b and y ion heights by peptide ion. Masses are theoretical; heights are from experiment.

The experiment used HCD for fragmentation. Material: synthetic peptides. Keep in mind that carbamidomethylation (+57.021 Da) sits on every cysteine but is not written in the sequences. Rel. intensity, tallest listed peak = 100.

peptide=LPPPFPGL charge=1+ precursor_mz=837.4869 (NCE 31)
211.14 16 b2
286.18 18 y3
308.20 7 b3
433.24 3 y4
530.30 6 y5
552.32 12 b5
627.35 100 y6
706.39 2 b7
724.40 50 y7

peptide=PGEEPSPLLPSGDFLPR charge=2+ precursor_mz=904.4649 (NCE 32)
155.08 12 b2
175.12 2 y1
272.17 11 y2
284.12 28 b3
385.26 3 y3
413.17 64 b4
444.73 1 y8++
510.22 6 b5
532.32 22 y4
597.25 13 b6
606.34 6 y11++
694.30 1 b7
698.39 5 y13++
704.37 2 y6
791.40 4 y7
807.39 8 b8
888.46 100 y8
920.47 15 b9
1001.54 16 y9
1114.63 4 y10
1211.68 33 y11
1276.61 2 b13
1298.71 8 y12
1395.76 39 y13
1524.81 1 y14

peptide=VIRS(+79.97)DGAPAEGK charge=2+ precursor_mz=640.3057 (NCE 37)
147.11 30 y1
204.13 100 y2
315.17 46 y7++
333.18 28 y3
369.26 8 b3
404.21 11 y4
438.70 4 b8++
501.27 54 y5
536.26 5 b4
572.30 4 y6
629.33 14 y7
651.29 11 b5
708.31 14 b6
779.34 78 b7
947.43 20 b9
1076.48 16 b10
1133.50 6 b11

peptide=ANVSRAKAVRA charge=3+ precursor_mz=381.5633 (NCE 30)
186.09 24 b2
246.16 1 y2
345.22 7 y3
386.25 5 y7++
416.26 20 y4
429.77 68 y8++
479.30 100 y9++
527.32 4 b10++
536.32 82 y10++
544.36 4 y5
599.33 1 b6
615.39 4 y6

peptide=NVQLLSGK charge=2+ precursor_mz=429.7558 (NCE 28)
147.11 54 y1
204.13 31 y2
214.12 27 b2
291.17 41 y3
342.18 9 b3
404.25 29 y4
517.33 37 y5
645.39 100 y6
744.46 13 y7

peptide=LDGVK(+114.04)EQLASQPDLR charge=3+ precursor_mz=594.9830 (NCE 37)
175.12 20 y1
229.12 20 b2
250.65 5 y4++
286.14 15 b3
288.20 100 y2
314.18 3 b5++
385.21 4 b4
403.23 8 y3
500.28 52 y4
578.30 6 b10++
627.35 5 b5
628.34 13 y5
715.37 58 y6
756.39 4 b6
786.41 48 y7
884.45 9 b7
899.49 17 y8
1027.55 10 y9
1156.60 9 y10

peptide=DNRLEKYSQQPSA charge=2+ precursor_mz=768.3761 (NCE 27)
177.09 10 y2
274.14 100 y3
386.18 5 b3
402.20 8 y4
499.26 6 b4
530.26 2 y5
567.78 5 b9++
617.29 5 y6
628.30 24 b5
631.81 32 b10++
653.84 5 y11++
680.34 14 b11++
710.86 53 y12++
723.85 18 b12++
756.40 13 b6
780.35 5 y7
908.45 4 y8
919.46 14 b7
1006.50 5 b8
1134.55 14 b9
1262.61 51 b10

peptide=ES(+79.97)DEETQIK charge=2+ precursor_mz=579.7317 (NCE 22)
147.11 96 y1
260.20 64 y2
297.05 7 b2
374.20 2 y6++
388.26 43 y3
412.08 2 b3
431.71 3 y7++
489.30 100 y4
541.12 3 b4
618.35 80 y5
670.16 4 b5
747.39 21 y6
771.21 1 b6
862.42 16 y7
899.27 3 b7
1012.35 3 b8
1029.41 4 y8

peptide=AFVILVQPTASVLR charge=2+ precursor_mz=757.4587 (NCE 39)
175.12 28 y1
219.11 94 b2
288.20 6 y2
318.18 100 b3
372.22 5 y7++
387.27 3 y3
431.27 31 b4
474.30 6 y4
544.35 6 b5
545.34 6 y5
646.39 5 y6
743.44 87 y7
871.50 46 y8
970.57 58 y9
1083.65 41 y10
1196.74 15 y11
1295.80 2 y12

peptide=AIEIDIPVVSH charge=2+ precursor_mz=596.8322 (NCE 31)
156.08 46 y1
185.13 57 b2
243.11 34 y2
269.65 3 y5++
314.17 44 b3
326.19 2 y6++
342.18 17 y3
427.26 4 b4
441.25 3 y4
538.30 100 y5
542.28 11 b5
561.31 3 y10++
651.38 21 y6
766.41 35 y7
879.49 24 y8
1008.54 23 y9